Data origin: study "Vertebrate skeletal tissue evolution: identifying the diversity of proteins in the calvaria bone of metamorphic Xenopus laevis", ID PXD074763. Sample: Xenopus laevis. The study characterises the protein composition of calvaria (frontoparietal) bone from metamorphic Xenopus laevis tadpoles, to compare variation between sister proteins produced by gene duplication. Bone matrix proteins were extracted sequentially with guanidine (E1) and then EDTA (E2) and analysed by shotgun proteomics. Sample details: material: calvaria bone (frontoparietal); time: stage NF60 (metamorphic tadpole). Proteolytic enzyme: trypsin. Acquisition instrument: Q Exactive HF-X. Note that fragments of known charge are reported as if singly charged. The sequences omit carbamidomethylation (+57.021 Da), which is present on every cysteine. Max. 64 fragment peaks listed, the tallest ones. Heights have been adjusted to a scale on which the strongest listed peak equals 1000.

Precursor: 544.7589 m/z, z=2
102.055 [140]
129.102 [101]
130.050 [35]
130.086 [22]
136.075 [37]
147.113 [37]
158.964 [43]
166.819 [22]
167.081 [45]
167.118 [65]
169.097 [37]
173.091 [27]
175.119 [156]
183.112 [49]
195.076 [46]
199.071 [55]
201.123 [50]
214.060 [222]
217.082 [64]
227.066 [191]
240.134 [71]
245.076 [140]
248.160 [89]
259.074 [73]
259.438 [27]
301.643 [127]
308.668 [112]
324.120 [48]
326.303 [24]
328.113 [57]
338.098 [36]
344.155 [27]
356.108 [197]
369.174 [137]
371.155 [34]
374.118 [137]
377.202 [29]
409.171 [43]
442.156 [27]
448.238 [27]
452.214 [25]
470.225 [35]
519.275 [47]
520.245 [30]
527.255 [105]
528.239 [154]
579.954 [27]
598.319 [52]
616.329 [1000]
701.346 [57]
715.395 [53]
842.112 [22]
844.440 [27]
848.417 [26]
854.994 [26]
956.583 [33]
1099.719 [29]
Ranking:
1. EDEVPAAETK, probability 0.99
Mods: none | Formula: C45H73N11O20 | Bonds covered: 8 of 9 | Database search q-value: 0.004
Marked peaks: 616.33 [y6] | 356.11 [b3-H2O] | 227.07 [b2-H2O] | 102.06 [a1] | 245.08 [b2] | 369.17 [int PAAE] | 374.12 [b3] | 308.67 [y6++] | 129.10 [y1-H2O] | 248.16 [y2] | 240.13 [int PAA] | 217.08 [a2] | 715.40 [y7] | 598.32 [y6-H2O] | 519.28 [y5] | 147.11 [y1] | 169.10 [int PA] | 470.23 [int PAAET] | 377.20 [y3] | 844.44 [y8] | 448.24 [y4] | 130.09 [y1-NH3]